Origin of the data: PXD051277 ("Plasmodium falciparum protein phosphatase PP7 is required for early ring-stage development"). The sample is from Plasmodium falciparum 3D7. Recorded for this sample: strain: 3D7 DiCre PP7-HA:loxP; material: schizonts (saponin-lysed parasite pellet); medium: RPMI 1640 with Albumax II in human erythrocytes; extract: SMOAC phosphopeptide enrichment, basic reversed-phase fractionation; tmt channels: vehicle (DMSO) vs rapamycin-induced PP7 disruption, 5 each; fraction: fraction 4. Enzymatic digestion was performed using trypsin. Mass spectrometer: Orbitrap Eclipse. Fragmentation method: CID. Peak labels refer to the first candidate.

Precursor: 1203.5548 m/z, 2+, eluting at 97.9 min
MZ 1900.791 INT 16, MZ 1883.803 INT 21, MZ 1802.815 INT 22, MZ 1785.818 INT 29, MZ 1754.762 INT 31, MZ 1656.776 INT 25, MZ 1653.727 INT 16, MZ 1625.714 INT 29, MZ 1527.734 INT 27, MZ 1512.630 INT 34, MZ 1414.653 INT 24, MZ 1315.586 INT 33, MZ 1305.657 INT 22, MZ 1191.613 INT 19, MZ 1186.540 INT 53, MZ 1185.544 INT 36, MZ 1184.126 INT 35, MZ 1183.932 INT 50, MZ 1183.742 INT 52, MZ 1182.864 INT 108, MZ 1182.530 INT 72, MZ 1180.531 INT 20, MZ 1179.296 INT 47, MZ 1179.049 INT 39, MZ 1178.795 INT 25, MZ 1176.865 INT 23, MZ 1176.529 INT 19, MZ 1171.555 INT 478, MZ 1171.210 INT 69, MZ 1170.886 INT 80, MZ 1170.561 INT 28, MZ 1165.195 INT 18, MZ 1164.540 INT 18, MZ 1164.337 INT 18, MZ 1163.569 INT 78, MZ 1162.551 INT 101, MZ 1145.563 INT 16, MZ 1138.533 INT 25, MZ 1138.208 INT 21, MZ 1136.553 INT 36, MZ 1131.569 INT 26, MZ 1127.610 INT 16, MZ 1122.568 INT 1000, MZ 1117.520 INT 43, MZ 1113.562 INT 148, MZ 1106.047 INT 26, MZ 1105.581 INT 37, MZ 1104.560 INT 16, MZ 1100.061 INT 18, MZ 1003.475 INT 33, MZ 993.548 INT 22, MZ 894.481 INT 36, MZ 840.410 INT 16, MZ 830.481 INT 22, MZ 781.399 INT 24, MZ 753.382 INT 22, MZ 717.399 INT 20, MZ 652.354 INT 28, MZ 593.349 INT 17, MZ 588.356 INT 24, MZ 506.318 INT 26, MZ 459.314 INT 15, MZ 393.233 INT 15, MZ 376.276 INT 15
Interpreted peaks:
y(1) +K(tmt): 376.276
y(3) +EM(ox): 652.354
y(4) +E: 781.399
y(5) +L: 894.481
y(6) +V: 993.548
y(11): 1653.727
y(13) +SC(cam): 1900.791
b(1) +(tmt)-Y: 393.233
b(2) +L: 506.318
b(3) +S: 593.349
b(4) +C(cam): 753.382
b(5) +S: 840.410
b(6) +Y: 1003.475
b(7) +N: 1117.520
b(10) +S(ph)EV: 1512.630
b(11) +L: 1625.714
b(12) +E: 1754.762
b(13) +E: 1883.803
y(2)-CH4SO: 459.314
y(3)-CH4SO: 588.356
y(4)-CH4SO: 717.399
y(5)-CH4SO: 830.481
y(8)-H3PO4: 1191.613
y(9)-H3PO4: 1305.657
y(13)-H3PO4: 1802.815
b(8)-H3PO4: 1186.540
b(9)-H3PO4: 1315.586
b(10)-H3PO4: 1414.653
b(11)-H3PO4: 1527.734
b(12)-H3PO4: 1656.776
b(13)-H3PO4: 1785.818
p-CH4SO++: 1171.555
Likeliest peptide: (tmt)-YLSC(cam)SYNS(ph)EVLEEM(ox)K(tmt) (prob. 0.99)
PTMs: a TMT 6/10/11-plex tag on the N-terminus, carbamidomethylation on C4, phosphorylation on S8, oxidation on M14 and a TMT 6/10/11-plex tag on K15
Calculated monoisotopic mass: 2405.0938 Da
Precursor error: +0.5 ppm
Share of listed intensity explained: 35%
Cleavages seen: 13 of 14
Protein: XTBD domain-containing protein, putative (PF3D7_1125900, Q8IIA5)
Position in protein: 74-88
Neutral mass: 2405.095 Da
Residues the ladder does not order: S8-E9